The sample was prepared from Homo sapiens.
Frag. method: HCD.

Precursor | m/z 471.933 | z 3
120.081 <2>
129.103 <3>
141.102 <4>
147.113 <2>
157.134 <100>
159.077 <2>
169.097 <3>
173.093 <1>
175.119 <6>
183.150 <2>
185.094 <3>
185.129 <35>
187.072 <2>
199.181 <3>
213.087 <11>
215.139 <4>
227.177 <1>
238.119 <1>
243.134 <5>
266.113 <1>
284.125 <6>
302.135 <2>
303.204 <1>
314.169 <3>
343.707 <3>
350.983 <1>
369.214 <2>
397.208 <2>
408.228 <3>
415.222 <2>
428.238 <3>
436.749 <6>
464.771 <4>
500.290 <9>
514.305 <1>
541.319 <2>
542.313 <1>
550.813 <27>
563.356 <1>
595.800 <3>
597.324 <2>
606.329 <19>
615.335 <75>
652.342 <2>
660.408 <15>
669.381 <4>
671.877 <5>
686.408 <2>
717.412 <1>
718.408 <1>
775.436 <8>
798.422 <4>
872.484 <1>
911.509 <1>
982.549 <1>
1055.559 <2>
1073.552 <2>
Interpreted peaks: 175.119 (y(1)) | 686.408 (y(5)) | 343.707 (y(5)(2+)) | 408.228 (y(6)(2+)) | 464.771 (y(7)(2+)) | 500.290 (y(8)(2+)) | 550.813 (y(9)(2+)) | 615.335 (y(10)(2+)) | 671.877 (y(11)(2+)) | 185.129 (b(2)) | 314.169 (b(3)) | 415.222 (b(4)) | 428.238 (y(3)-NH3) | 541.319 (y(4)-NH3) | 669.381 (y(5)-NH3) | 798.422 (y(6)-NH3) | 911.509 (y(7)-NH3) | 982.549 (y(8)-NH3) | 606.329 (y(10)-H2O(2+)) | 397.208 (b(4)-H2O) | 157.134 (a(2)) | 173.093 (internal-TA) | 215.139 (internal-LE-CO) | 243.134 (internal-LE) | 284.125 (internal-ETA-H2O) | 302.135 (internal-ETA)
Match: ALETALEQLNRR
Estimated probability: 0.99
PTMs: none
Chemical formula: C59H104N20O20
Cleavages seen: 8 of 11
Source protein: Chondroitin sulfate glucuronyltransferase (CHPF2, Q9P2E5)
Measured neutral mass: 1412.777 Da
Order taken from the database: Q8-R11